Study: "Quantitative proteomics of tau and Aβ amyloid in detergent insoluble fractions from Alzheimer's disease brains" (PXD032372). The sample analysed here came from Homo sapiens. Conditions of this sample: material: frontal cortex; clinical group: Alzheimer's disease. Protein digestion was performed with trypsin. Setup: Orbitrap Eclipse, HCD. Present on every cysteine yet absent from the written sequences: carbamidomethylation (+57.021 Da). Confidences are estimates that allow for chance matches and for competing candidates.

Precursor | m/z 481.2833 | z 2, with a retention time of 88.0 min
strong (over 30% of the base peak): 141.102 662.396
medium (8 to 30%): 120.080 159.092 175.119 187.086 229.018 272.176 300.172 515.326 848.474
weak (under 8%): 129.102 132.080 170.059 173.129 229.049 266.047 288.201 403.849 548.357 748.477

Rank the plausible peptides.
LWFQVLR
Estimated confidence: near certain, 99%

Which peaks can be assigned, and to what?
- 175.119: y1
- 288.201: y2
- 515.326: y4
- 662.396: y5
- 848.474: y6
- 300.172: b2
- 272.176: a2
- 120.080: immonium F
- 159.092: immonium W

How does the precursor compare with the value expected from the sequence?
By calculation the m/z is 481.2845, which means an error of -2.6 ppm.

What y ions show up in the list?
y1, y2, y4, y5 and y6.

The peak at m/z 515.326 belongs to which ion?
m/z 515.326 is labelled y4, which refers to the last 4 residues (QVLR), charge 1+.

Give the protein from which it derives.
BAI1-associated protein 3 (BAIAP3, O94812), residues 702 to 708.